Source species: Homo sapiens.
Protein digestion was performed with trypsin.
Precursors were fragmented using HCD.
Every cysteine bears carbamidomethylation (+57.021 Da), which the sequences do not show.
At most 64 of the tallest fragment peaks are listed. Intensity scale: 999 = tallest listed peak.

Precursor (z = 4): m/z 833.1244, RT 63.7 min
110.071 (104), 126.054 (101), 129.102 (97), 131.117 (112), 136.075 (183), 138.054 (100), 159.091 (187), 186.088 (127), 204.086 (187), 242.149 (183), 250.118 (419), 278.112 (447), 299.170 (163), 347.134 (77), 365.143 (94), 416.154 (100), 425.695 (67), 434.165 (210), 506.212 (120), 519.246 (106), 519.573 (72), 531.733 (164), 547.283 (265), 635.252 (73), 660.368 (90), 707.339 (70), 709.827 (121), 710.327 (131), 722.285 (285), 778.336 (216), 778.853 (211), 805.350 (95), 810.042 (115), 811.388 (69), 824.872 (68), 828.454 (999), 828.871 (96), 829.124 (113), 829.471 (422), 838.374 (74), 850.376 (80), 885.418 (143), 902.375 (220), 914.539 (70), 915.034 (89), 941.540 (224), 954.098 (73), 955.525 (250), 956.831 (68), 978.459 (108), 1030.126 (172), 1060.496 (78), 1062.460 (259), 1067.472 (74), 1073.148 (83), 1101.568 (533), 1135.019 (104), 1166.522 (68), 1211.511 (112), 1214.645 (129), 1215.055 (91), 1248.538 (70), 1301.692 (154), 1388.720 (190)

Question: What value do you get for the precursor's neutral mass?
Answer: It comes to 3328.468 Da, via (m/z − 1.00728) × 4.

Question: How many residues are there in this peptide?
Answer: Number of residues: 27.

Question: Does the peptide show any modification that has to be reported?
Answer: Negative.

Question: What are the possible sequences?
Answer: IQNDCRDPPDYWTIHGLWPDKSEGCNR [0.99]

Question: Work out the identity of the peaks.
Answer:
ion	m/z
immonium H	110.071
immonium Y	136.075
immonium W	159.091
b2	242.149
y7^2	425.695
y4	506.212
y9^2	531.733
y5	635.252
y12^2	709.827
y12^2 isotope	710.327
y6	722.285
y20^3	810.042
prec-17^4	828.871
prec-17^4 isotope	829.124
y7	850.376
y15^2	885.418
b7	902.375
y16^2	978.459
y25^3	1030.126
y9	1062.460
b10	1211.511
y10	1248.538
Another precursor seems to contribute: NYSSICLPAIGTGNAK, charge 2, m/z 833.42; its peaks: b2 278.112, b3 365.143, y6 547.283, y7 660.368, y9 828.454, b7 838.374, y10 941.540, y11 1101.568, y12 1214.645, y13 1301.692, y14 1388.720